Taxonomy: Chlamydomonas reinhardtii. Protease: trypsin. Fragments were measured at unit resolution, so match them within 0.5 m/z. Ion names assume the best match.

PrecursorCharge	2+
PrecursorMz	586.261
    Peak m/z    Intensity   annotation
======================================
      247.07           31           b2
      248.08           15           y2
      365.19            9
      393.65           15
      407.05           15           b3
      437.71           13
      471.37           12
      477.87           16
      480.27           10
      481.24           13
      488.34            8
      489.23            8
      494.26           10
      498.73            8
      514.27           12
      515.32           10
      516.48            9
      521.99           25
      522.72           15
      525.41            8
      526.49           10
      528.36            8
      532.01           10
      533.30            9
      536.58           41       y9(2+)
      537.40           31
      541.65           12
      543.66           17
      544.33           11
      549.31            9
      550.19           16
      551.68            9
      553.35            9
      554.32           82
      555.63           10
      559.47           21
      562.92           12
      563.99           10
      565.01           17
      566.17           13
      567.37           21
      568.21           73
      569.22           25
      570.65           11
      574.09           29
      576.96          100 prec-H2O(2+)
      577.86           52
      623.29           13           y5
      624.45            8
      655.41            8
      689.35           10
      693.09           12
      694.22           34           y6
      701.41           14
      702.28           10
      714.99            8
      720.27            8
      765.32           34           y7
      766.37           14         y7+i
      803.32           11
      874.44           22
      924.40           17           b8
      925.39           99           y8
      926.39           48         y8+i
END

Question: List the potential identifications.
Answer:
1) VM[+15.9949]C[+57.0215]AAM[+15.9949]LDTK (confidence 99%)

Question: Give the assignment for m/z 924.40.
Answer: m/z 924.40 is b8: the first 8 residues (VMCAAMLD), charge 1+.

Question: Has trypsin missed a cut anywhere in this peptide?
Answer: There are none.

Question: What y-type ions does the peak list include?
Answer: y2, y5, y6, y7, y8 and y9.

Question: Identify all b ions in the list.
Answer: b2, b3 and b8.